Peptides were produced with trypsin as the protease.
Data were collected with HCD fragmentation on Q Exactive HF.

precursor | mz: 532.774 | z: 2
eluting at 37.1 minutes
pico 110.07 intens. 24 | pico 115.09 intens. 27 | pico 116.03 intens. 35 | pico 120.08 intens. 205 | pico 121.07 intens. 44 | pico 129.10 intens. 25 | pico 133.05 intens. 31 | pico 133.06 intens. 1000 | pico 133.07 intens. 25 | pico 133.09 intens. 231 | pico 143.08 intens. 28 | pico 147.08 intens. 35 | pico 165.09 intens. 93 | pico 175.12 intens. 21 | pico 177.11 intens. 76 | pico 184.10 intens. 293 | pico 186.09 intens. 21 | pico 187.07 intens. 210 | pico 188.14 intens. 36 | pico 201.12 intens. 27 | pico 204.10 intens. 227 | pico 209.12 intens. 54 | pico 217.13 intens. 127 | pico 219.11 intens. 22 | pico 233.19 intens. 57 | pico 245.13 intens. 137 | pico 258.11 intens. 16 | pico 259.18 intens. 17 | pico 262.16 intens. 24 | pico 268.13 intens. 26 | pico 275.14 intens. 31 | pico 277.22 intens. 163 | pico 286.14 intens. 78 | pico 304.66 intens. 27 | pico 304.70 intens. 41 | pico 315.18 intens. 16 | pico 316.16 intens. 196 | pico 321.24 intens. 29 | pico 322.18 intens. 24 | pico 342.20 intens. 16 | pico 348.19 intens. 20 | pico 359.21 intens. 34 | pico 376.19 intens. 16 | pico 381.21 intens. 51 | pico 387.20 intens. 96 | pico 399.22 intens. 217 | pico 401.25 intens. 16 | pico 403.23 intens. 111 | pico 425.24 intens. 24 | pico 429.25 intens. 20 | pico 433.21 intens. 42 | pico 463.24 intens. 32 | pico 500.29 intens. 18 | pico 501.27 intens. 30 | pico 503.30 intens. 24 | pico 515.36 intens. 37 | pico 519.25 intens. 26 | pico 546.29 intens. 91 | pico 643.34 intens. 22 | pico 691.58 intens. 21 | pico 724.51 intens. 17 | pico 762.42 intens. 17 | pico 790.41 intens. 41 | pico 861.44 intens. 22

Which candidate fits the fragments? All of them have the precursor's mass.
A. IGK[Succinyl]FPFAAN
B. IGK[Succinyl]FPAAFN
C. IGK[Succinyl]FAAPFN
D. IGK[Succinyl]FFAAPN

IGK[Succinyl]FPFAAN, listed as A. Matched b and y ions by option: 10 for A, 6 for B, 4 for C and 4 for D.

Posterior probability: 90%
Ion assignments: 115.09 [int AA-CO], 116.03 [y1-NH3], 120.08 [imm F], 133.06 [y1], 143.08 [int AA], 186.09 [y2-H2O], 187.07 [y2-NH3], 204.10 [y2], 217.13 [int FP-CO], 219.11 [int FA], 245.13 [int FP], 258.11 [y3-NH3], 275.14 [y3], 286.14 [int GK[Succinyl]], 316.16 [int PFA], 322.18 [b5++], 348.19 [int K[Succinyl]F-CO], 376.19 [int K[Succinyl]F], 381.21 [b3-H2O], 387.20 [b6-NH3++], 399.22 [b3], 433.21 [int GK[Succinyl]F], 463.24 [int FPFA], 519.25 [y5], 546.29 [b4], 643.34 [b5], 762.42 [a6], 790.41 [b6], 861.44 [b7]